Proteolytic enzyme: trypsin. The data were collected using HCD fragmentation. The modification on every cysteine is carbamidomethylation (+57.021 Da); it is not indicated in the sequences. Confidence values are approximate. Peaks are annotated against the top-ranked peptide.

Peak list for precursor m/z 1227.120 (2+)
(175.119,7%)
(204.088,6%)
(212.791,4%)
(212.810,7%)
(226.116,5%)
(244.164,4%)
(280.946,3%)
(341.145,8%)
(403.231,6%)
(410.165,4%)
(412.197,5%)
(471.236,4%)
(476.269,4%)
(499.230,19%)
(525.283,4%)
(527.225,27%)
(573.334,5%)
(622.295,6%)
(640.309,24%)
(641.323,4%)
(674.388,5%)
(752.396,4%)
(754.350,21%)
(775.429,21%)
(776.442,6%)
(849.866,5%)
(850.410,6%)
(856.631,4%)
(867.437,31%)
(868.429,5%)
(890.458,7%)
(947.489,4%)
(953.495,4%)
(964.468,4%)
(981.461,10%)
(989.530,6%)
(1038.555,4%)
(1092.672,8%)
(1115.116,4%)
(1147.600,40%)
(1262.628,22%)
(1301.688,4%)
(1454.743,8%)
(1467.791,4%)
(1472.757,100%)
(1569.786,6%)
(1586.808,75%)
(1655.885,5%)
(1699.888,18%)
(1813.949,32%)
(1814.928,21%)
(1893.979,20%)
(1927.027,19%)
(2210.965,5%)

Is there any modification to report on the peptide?
Yes. On the peptide: deamidation on N12.

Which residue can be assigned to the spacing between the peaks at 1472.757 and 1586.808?
Difference 114.051, in line with asparagine (N) (residue mass 114.043).

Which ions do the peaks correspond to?
| m/z | ion |
|---|---|
| 1472.757 | y14 |
| 1586.808 | y15 |
| 1147.600 | y11 |
| 1813.949 | y17 |
| 867.437 | b8 |
| 527.225 | b5 |
| 640.309 | b6 |
| 1262.628 | y12 |
| 754.350 | b7 |
| 775.429 | y7 |
| 1927.027 | y18 |
| 499.230 | a5 |
| 1699.888 | y16 |
| 341.145 | b4 |
| 1454.743 | y14-H2O |
| 175.119 | y1 |
| 890.458 | y8 |
| 989.530 | y9 |
| 622.295 | b6-H2O |
| 1569.786 | y15-NH3 |
| 403.231 | y3 |
| 850.410 | b8-NH3 |
| 412.197 | int(PAGW) |
| 674.388 | y6 |
| 573.334 | y5 |
| 525.283 | int(PAGWL) |
| 964.468 | b9-NH3 |
| 471.236 | int(GWLN) |

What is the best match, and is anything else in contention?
{"DPAGWLNINPIN(+0.98)GTVDTTAVLDR": 0.99}

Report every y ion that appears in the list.
y1, y3, y5, y6, y7, y8, y9, y11, y12, y14, y15, y16, y17 and y18.